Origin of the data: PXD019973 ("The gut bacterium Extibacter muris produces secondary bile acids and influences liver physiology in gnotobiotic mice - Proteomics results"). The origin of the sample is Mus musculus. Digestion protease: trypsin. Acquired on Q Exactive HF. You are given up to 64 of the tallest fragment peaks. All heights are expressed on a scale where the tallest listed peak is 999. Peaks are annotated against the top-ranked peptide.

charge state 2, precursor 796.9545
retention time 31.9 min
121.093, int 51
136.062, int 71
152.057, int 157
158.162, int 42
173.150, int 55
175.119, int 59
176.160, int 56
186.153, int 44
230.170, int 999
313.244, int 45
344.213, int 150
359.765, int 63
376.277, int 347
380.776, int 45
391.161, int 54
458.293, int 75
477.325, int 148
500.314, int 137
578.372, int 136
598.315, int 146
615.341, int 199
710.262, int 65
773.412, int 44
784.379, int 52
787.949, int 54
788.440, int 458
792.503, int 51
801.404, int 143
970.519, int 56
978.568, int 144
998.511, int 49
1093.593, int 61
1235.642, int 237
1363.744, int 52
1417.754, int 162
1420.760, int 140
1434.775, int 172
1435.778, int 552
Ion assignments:
  376.277 y1
  477.325 y2
  578.372 y3
  792.503 y5
  978.568 y7
  1093.593 y8
  344.213 b1
  500.314 b2
  615.341 b3
  801.404 b5
  598.315 b3-17
  784.379 b5-17
  998.511 b7-17
  773.412 a5
  787.949 p-18^2
  788.440 p-17^2
  230.170 whole tag
Plausible peptides:
* (tmt)-NRDGETLTTK(tmt) (almost certain)
Chemical formula: C61[13C]8H119N17[15N]2O23; Theoretical neutral mass: 1591.8935 Da; Error: +0.6 ppm; Matched intensity: 60%; Protein: Adrenodoxin, mitochondrial (Fdx1, P46656); Location: 77-86; Organism: Mus musculus; Neutral mass: 1591.894 Da; Residues the ladder does not order: G4-E5, T6-L7